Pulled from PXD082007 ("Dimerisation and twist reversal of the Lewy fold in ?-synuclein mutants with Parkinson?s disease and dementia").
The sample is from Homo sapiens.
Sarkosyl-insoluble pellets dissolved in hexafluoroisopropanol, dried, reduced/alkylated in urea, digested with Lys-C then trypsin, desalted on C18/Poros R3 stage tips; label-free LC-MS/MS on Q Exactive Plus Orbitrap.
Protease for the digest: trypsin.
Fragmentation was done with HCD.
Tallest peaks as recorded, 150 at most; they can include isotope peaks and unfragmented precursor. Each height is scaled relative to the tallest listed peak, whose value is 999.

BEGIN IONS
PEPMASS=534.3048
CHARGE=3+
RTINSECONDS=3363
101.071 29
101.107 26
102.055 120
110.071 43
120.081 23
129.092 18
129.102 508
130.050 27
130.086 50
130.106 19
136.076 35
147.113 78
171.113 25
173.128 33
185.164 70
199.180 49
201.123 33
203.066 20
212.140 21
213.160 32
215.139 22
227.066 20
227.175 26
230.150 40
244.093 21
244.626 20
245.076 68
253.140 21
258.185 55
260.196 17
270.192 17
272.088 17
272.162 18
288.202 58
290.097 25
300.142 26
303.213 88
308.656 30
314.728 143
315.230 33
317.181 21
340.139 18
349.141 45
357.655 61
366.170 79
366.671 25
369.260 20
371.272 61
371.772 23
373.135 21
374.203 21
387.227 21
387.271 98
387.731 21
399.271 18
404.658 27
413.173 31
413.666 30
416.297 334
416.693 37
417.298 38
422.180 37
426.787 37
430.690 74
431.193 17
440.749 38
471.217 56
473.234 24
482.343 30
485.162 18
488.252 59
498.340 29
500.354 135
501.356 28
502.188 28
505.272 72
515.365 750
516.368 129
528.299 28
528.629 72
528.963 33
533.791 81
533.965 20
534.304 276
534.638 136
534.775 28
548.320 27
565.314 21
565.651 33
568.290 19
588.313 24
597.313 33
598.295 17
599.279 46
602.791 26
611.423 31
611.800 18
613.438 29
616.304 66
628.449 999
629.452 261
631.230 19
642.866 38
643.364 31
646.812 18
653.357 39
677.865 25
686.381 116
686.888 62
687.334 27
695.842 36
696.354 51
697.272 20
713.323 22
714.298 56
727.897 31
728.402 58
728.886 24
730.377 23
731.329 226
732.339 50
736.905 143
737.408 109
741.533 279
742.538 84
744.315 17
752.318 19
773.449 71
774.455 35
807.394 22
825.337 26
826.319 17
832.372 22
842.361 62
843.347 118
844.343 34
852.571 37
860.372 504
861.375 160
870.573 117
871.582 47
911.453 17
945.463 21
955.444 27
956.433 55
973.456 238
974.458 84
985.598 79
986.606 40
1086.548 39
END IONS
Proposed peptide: KTSGNQDEILVIRK, confident
Molecular formula: C68H121N21O23 | Monoisotopic mass: 1599.8944 Da | Mass error: -1.2 ppm | Matched intensity: 80% | Source protein: Dynamin-1 (DNM1, Q05193) | Location: 510-523 | Species: Homo sapiens | Observed mass: 1599.893 Da
Peak labels:
ion	m/z
y1 +K	147.113
y2 +R	303.213
y3 +I	416.297
y4 +V	515.365
y4²⁺	258.185
y5 +L	628.449
y5²⁺	314.728
y6 +I	741.533
y6²⁺	371.272
y7 +E	870.573
y8 +D	985.598
y11²⁺ +GNQ	642.866
y12²⁺ +S	686.381
y13²⁺ +T	736.905
b2 +KT	230.150
b3 +S	317.181
b4 +G	374.203
b5²⁺ +N	244.626
b6 +Q	616.304
b6²⁺	308.656
b7 +D	731.329
b7²⁺	366.170
b8 +E	860.372
b8²⁺	430.690
b9 +I	973.456
b10 +L	1086.548
b13²⁺ +VIR	727.897
y1-H2O	129.102
y1-NH3	130.086
y3-NH3	399.271
y4-NH3	498.340
y5-NH3	611.423
y7-H2O	852.571
y7-H2O²⁺	426.787
y12-NH3²⁺	677.865
b2-H2O	212.140
b5-NH3	471.217
b6-H2O	598.295
b6-NH3	599.279
b6-NH3²⁺	300.142
b7-H2O	713.323
b7-NH3	714.298
b7-NH3²⁺	357.655
b8-H2O	842.361
b8-NH3	843.347
b8-NH3²⁺	422.180
b9-H2O	955.444
b9-NH3	956.433
a1	101.107
a6	588.313
a9	945.463
p-H2O³⁺	528.299
p-NH3³⁺	528.629
p³⁺	534.304
int(LV-CO)	185.164
int(IL-CO)	199.180
int(LV)	213.160
int(DE-H2O)	227.066
int(IL)	227.175
int(QD)	244.093
int(DE)	245.076
int(IR)	270.192
int(VIR)	369.260
int(QDE)	373.135
int(LVIR)	482.343
immonium Q	101.071
immonium E	102.055
y1-H2O isotope	130.106
y5²⁺ isotope	315.230
b7²⁺ isotope	366.671
y6²⁺ isotope	371.772
y3 isotope	417.298
b8²⁺ isotope	431.193
y4 isotope	516.368
p-NH3³⁺ isotope	528.963
p³⁺ isotope	534.638
y5 isotope	629.452
y11²⁺ isotope	643.364
y12²⁺ isotope	686.888
b7 isotope	732.339
y13²⁺ isotope	737.408
y6 isotope	742.538
b8-NH3 isotope	844.343
b8 isotope	861.375
y7 isotope	871.582
b9 isotope	974.458
y8 isotope	986.606